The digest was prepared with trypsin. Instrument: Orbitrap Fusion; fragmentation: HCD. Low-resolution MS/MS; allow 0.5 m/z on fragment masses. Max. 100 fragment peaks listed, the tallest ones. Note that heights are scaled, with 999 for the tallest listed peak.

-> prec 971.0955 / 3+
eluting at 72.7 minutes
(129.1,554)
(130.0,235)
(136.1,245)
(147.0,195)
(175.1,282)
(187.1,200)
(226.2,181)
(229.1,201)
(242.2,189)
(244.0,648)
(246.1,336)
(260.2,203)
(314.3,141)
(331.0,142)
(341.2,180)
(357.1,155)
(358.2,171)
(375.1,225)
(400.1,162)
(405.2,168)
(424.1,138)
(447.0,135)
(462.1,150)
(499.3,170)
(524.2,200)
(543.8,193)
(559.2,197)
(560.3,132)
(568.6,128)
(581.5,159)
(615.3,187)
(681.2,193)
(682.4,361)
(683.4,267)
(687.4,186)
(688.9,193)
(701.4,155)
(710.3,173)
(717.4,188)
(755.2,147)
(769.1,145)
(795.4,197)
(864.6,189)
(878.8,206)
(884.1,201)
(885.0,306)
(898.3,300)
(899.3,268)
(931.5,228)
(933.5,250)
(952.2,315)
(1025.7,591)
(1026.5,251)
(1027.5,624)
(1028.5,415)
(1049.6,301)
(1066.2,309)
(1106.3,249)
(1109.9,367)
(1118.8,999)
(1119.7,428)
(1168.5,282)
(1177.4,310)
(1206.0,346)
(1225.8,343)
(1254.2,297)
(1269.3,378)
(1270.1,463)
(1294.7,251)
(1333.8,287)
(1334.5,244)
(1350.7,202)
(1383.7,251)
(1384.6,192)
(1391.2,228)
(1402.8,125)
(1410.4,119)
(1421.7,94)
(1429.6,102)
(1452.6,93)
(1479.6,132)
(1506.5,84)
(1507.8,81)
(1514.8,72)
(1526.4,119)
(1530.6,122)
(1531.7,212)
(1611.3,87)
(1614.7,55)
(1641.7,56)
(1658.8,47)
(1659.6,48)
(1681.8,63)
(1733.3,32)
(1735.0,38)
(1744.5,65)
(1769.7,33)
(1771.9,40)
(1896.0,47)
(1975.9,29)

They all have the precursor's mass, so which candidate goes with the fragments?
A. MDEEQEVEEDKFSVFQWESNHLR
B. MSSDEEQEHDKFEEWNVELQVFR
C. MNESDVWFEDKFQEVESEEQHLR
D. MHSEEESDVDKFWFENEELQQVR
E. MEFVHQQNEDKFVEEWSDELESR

Which one? C, MNESDVWFEDKFQEVESEEQHLR.

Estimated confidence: near certain, 99%
Identified fragments: 175.1: y1, 682.4: y5, 898.3: y7, 1027.5: y8, 1383.7: y11, 1530.6: y12, 1658.8: y13, 952.2: y15++, 1025.7: y16++, 1118.8: y17++, 1168.5: y18++, 1225.8: y19++, 1269.3: y20++, 1333.8: y21++, 246.1: b2, 375.1: b3, 229.1: b2-NH3, 357.1: b3-H2O, 358.2: b3-NH3, 559.2: b5-H2O, 462.1: b4 or y11+++, 1028.5: y8 isotope, 1384.6: y11 isotope